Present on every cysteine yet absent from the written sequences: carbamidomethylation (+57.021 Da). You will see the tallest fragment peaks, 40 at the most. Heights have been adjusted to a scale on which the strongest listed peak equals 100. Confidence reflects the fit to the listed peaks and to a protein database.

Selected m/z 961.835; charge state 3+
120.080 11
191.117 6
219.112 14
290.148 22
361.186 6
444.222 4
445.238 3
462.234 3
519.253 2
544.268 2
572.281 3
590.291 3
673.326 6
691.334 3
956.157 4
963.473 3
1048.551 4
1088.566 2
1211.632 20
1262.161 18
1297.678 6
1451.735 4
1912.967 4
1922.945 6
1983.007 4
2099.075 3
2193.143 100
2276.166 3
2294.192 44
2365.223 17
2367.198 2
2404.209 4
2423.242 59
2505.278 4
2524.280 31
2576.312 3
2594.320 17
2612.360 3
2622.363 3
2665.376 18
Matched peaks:
1048.55  y9
1983.01  y18
2193.14  y20
2294.19  y21
2365.22  y22
1211.63  y23(2+)
1262.16  y24(2+)
2594.32  y25
1297.68  y25(2+)
2665.38  y26
219.11  b2
290.15  b3
361.19  b4
462.23  b5
519.25  b6
590.29  b7
691.33  b8
1088.57  y20-NH3(2+)
2276.17  y21-H2O
2505.28  y24-H2O
2576.31  y25-H2O
444.22  b5-H2O
572.28  b7-H2O
673.33  b8-H2O
191.12  a2
956.16  parent-NH3(3+)
120.08  immonium F
Peptide: FAAATGATPIAGRFTPGTFTNQIQAAFR (prob. 0.90)
Modifications: none | Elemental formula: C131H199N37O37 | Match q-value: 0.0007 | Precursor neutral mass: 2882.483 Da | Order not fixed by the main ion series: F1-A2, P9-I10, A11-F19, T20-R28

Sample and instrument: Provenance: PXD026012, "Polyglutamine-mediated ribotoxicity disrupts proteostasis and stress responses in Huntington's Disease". The study's record names Homo sapiens and Mus musculus. Conditions of this sample: method: HCD, Orbitrap MS/MS peak list (MaxQuant). Proteolysis was carried out with trypsin. Fragments with a clear isotope pattern were recalculated as singly charged ions.